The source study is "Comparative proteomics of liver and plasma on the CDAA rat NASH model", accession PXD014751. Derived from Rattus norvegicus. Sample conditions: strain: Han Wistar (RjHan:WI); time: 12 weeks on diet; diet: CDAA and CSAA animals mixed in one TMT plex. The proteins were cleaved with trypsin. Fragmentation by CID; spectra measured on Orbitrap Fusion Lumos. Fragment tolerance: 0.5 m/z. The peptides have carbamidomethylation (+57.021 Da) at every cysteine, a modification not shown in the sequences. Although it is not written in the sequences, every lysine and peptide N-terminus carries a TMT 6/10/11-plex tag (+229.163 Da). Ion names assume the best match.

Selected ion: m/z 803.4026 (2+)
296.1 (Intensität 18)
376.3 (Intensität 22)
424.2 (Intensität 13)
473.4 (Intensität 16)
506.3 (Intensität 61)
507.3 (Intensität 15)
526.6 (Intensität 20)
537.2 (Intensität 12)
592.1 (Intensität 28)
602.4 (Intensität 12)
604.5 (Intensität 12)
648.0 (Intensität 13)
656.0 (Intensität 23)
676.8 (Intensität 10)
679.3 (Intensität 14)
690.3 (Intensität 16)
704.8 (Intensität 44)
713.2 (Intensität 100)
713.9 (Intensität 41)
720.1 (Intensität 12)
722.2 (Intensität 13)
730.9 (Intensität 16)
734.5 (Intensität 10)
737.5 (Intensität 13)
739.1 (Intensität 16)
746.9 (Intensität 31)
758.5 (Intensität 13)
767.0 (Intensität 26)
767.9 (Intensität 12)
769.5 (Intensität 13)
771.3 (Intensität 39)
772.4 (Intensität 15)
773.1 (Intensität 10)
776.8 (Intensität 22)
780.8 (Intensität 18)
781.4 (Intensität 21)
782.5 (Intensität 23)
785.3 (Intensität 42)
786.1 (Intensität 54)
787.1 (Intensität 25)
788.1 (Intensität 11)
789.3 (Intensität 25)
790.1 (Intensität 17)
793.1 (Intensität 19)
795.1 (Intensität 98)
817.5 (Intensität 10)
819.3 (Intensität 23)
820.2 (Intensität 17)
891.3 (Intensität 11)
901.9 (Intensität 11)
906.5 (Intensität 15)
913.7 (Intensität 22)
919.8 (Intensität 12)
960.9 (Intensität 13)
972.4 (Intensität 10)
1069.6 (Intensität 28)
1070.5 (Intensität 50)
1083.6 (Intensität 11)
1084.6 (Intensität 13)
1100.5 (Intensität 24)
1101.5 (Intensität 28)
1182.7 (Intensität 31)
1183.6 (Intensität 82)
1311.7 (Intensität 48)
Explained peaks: {"y_2+": 296.1, "y_3+": 424.2, "b_2+": 506.3, "b_2+ isotope": 507.3, "y_4+": 537.2, "b_4+": 690.3, "b_5+": 819.3, "b_6+": 906.5, "b_7+": 1069.6, "y_9+": 1100.5, "b_8+": 1182.7}
Sequence: LYPSESYLQNY
Estimated confidence: high, 99%
Other possibilities: none
Modifications: only the fixed ones; Elemental formula: C72[13C]4H109N14[15N]O23; Calculated monoisotopic mass: 1604.7925 Da; Intensity explained: 16%; Bonds covered: 7 of 10; Observed mass: 1604.791 Da; Order not fixed by the main ion series: L1-Y2, P3-S4, N10-Y11